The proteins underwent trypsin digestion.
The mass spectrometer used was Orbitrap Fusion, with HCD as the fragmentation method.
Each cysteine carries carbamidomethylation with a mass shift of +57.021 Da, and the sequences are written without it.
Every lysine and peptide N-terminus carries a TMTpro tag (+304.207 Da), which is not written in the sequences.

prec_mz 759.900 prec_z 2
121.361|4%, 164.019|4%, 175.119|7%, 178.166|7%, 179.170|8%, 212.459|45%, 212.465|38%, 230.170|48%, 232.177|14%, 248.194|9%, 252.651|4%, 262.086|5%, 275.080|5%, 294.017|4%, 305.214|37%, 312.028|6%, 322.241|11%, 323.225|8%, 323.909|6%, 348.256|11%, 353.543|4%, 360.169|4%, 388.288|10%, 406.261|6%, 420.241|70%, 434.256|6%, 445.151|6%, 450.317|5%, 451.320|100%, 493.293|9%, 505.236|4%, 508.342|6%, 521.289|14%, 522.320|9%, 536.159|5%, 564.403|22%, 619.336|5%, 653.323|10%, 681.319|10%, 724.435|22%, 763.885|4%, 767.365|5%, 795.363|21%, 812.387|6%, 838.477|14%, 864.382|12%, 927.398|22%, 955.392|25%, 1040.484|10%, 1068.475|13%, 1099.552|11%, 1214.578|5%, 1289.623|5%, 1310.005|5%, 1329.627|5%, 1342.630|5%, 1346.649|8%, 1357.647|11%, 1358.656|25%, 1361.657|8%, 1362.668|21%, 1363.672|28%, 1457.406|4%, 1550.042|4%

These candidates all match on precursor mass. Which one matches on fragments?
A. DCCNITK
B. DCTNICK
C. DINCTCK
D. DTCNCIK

DTCNCIK, listed as D. b and y ions matched: 4 for A, 8 for B, 4 for C and 11 for D.

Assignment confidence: 0.99
Marked peaks:
451.320  y1
564.403  y2
724.435  y3
838.477  y4
1099.552  y6
420.241  b1
521.289  b2
681.319  b3
795.363  b4
955.392  b5
1068.475  b6
493.293  a2
653.323  a3
767.365  a4
927.398  a5
1040.484  a6
536.159  internal TCNC
305.214  whole tag